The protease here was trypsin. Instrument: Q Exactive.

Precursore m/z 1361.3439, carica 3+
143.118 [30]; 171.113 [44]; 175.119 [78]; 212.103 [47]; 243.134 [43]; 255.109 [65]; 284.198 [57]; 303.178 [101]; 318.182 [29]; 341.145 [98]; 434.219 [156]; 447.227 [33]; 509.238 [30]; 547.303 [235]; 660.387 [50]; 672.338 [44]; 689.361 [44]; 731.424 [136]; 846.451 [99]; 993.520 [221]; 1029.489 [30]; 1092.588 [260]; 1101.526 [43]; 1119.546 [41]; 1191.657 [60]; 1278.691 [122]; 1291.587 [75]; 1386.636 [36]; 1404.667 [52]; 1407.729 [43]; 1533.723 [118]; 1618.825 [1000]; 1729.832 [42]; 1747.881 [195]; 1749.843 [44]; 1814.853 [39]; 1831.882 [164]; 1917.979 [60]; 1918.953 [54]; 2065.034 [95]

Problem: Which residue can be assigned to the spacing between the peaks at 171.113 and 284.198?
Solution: Observed difference: 113.085. Matching residue: leucine or isoleucine (L/I). Residue mass: 113.084.

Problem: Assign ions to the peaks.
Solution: {"y1 +R": 175.119, "y2 +Q": 303.178, "y3 +M": 434.219, "y4 +L": 547.303, "y5 +I": 660.387, "y6 +A": 731.424, "y7 +D": 846.451, "y8 +F": 993.520, "y9 +V": 1092.588, "y10 +V": 1191.657, "y11 +S": 1278.691, "y12 +E": 1407.729, "y14 +PN": 1618.825, "y15 +E": 1747.881, "y17 +GI": 1917.979, "y18 +F": 2065.034, "b2 +VA": 171.113, "b3 +L": 284.198, "b6 +YNQ": 689.361, "b11": 1119.546, "b13 +GD": 1291.587, "b14 +I": 1404.667, "b15 +E": 1533.723, "b18 +LNA": 1831.882, "b6-NH3": 672.338, "b11-H2O": 1101.526, "b18-NH3": 1814.853, "a2": 143.118, "PN internal": 212.103, "IE internal": 243.134, "FGI internal": 318.182, "EPN internal": 341.145, "FGIE internal": 447.227}

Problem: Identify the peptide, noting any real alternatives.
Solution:
  VALYNQNGSTAGDIELNASVFGIEPNESVVFDAILMQR (99%)

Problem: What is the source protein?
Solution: Large ribosomal subunit protein uL4 (rplD, P42921), residues 4 to 41.